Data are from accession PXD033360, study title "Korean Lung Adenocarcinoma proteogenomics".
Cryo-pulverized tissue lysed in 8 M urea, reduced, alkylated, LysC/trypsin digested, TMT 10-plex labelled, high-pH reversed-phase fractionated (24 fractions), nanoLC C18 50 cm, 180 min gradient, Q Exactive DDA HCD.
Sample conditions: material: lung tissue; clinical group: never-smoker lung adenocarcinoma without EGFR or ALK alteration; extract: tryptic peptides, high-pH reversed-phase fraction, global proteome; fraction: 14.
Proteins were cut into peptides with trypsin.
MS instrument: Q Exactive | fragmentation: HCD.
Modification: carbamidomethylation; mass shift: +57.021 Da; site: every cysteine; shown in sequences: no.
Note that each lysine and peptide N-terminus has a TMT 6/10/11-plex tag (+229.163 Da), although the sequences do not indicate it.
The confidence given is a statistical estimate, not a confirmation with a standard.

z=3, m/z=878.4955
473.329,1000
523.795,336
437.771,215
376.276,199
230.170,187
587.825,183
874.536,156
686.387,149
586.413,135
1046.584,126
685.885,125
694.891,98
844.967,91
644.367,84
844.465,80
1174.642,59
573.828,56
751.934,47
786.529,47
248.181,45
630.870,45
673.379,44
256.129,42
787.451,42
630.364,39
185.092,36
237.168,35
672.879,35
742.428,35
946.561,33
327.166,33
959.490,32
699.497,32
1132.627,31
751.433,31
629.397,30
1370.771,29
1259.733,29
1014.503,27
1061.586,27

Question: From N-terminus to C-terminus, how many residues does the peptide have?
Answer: Number of residues: 19.

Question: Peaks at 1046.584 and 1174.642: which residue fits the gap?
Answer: Observed difference: 128.058. Matching residue: glutamine (Q). Residue mass: 128.059.

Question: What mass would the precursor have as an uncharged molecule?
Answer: Neutral mass: 2632.465 Da; formula: (m/z − 1.00728) × 3.

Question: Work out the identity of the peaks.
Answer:
- y1, 376.276
- y2, 473.329
- y2(2+), 237.168
- y3, 586.413
- y4, 699.497
- y5, 786.529
- y6, 946.561
- y7, 1061.586
- y8, 1132.627
- b5, 874.536
- b5(2+), 437.771
- b7, 1046.584
- b7(2+), 523.795
- b8, 1174.642
- b8(2+), 587.825
- b9(2+), 644.367
- b10(2+), 694.891
- b11(2+), 751.433
- b13(2+), 844.465
- b3-NH3, 629.397
- b10-H2O, 1370.771
- b10-H2O(2+), 685.885
- b11-H2O(2+), 742.428
- b15-NH3(2+), 959.490
- whole tag, 230.170
- b10-H2O(2+) M+1, 686.387
- b11(2+) M+1, 751.934
- b13(2+) M+1, 844.967

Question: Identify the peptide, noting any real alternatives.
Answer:
  RLFLDGDQLTLADCSLLPK 99%

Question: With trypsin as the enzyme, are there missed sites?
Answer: 1; cleavage was missed after R1.

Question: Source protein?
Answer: Chloride intracellular channel protein 2 (CLIC2, O15247), residues 171 to 189.

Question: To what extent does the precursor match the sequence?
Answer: -0.7 ppm, based on a calculated m/z of 878.4961.

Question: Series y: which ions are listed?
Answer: y1, y2, y3, y4, y5, y6, y7 and y8.